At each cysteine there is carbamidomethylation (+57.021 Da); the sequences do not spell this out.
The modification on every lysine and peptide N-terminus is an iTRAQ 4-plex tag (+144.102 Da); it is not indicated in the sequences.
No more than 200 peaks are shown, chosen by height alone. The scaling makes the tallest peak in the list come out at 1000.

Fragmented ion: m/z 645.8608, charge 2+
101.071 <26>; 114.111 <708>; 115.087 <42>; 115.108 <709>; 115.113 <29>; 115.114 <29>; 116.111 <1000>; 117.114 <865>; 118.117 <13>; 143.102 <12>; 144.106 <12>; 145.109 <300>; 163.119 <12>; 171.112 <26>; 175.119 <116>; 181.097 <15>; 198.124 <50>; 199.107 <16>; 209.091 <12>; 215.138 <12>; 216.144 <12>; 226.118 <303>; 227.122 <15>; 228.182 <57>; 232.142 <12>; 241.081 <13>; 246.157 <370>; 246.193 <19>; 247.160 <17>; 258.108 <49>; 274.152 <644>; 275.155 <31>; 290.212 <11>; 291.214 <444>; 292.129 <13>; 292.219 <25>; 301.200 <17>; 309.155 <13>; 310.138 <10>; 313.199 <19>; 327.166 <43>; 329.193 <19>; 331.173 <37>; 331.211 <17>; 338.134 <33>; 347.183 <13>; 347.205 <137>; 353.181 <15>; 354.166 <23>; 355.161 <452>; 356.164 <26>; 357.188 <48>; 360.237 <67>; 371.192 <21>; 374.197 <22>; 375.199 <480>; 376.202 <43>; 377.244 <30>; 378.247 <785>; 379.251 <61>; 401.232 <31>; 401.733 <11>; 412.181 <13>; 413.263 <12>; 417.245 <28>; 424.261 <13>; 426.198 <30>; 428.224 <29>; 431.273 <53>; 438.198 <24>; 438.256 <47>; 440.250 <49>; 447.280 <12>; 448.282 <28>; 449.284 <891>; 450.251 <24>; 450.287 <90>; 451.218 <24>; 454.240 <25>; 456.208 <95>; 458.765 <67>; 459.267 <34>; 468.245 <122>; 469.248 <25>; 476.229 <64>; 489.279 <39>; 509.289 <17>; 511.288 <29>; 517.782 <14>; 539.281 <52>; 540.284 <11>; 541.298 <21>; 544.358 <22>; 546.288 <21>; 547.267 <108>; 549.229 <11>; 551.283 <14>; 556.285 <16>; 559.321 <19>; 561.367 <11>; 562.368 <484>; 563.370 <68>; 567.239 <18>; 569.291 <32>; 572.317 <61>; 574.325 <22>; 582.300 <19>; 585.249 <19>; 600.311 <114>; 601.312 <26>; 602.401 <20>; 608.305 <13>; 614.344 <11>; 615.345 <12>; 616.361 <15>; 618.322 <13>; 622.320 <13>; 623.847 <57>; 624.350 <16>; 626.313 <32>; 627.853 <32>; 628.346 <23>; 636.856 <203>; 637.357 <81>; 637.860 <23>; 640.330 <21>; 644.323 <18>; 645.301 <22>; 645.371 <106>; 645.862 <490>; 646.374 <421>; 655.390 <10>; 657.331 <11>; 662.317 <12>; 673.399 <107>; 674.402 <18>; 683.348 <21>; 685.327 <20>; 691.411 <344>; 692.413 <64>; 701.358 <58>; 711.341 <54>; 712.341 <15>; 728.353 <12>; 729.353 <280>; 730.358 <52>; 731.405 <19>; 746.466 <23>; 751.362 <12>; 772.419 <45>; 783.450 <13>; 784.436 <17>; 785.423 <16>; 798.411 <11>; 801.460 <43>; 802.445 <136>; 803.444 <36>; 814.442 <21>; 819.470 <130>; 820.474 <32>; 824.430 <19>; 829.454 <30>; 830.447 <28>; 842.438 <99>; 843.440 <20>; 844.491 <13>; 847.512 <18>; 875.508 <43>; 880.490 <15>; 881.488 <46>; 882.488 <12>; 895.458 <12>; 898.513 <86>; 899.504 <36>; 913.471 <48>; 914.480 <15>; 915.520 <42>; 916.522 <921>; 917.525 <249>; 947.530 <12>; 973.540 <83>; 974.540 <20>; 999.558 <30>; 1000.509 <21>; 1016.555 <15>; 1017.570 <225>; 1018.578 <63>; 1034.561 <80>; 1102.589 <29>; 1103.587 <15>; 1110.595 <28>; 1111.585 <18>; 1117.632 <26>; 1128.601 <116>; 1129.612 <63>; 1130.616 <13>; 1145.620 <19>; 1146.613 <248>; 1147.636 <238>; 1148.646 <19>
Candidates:
1) ETPQEIASK: 99%
Theoretical neutral mass: 1289.7071 Da
Error: -0.0 ppm
Matched intensity: 79%
Cleavages seen: 8 of 8
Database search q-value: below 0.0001
Neutral mass: 1289.707 Da
Order taken from the database: none
Peaks accounted for: 101.071 Imm-Q | 114.111 tag reporter | 115.108 tag reporter | 115.113 tag reporter | 115.114 tag reporter | 116.111 tag reporter | 117.114 tag reporter | 118.117 tag reporter M+1 | 145.109 intact tag | 171.112 int. TP-CO | 181.097 int. TP-H2O | 198.124 int. PQ-CO | 199.107 int. TP | 226.118 int. PQ | 227.122 int. PQ M+1 | 246.157 a1 | 247.160 a1 M+1 | 258.108 int. QE | 274.152 b1 | 275.155 b1 M+1 | 291.214 y1 | 292.219 y1 M+1 | 309.155 int. TPQ-H2O | 327.166 int. TPQ | 347.205 a2 | 353.181 int. QEI-H2O | 355.161 int. PQE | 356.164 int. PQE M+1 | 357.188 b2-H2O | 360.237 y2-H2O | 371.192 int. QEI | 375.199 b2 | 376.202 b2 M+1 | 378.247 y2 | 379.251 y2 M+1 | 401.232 y6-H2O++ | 401.733 y6-H2O++ M+1 | 431.273 y3-H2O | 449.284 y3 | 450.251 y7-NH3++ | 450.287 y3 M+1 | 454.240 b3-H2O | 456.208 int. TPQE | 458.765 y7++ | 459.267 y7++ M+1 | 468.245 int. PQEI | 469.248 int. PQEI M+1 | 509.289 y8++ | 539.281 int. PQEIA | 540.284 int. PQEIA M+1 | 544.358 y4-H2O | 562.368 y4 | 563.370 y4 M+1 | 572.317 a4 | 582.300 b4-H2O | 600.311 b4 | 601.312 b4 M+1 | 626.313 int. PQEIAS | 636.856 precursor-H2O++ | 637.357 precursor-H2O++ M+1 | 637.860 precursor-H2O++ M+2 | 645.862 precursor++ | 673.399 y5-H2O | 674.402 y5-H2O M+1 | 691.411 y5 | 692.413 y5 M+1 | 701.358 a5 | 711.341 b5-H2O | 712.341 b5-H2O M+1 | 729.353 b5 | 730.358 b5 M+1 | 801.460 y6-H2O | 802.445 y6-NH3 | 803.444 y6-NH3 M+1 | 814.442 a6 | 819.470 y6 | 820.474 y6 M+1 | 824.430 b6-H2O | 842.438 b6 | 843.440 b6 M+1 | 895.458 b7-H2O | 898.513 y7-H2O | 899.504 y7-NH3 | 913.471 b7 | 914.480 b7 M+1 | 916.522 y7 | 917.525 y7 M+1 | 999.558 y8-H2O | 1000.509 b8 | 1017.570 y8 | 1018.578 y8 M+1

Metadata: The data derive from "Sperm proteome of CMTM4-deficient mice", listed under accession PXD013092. Derived from Mus musculus. Sample details: material: sperm; itraq mix: Cmtm4 knockout and wild type. The protease here was trypsin. Instrument: Q Exactive.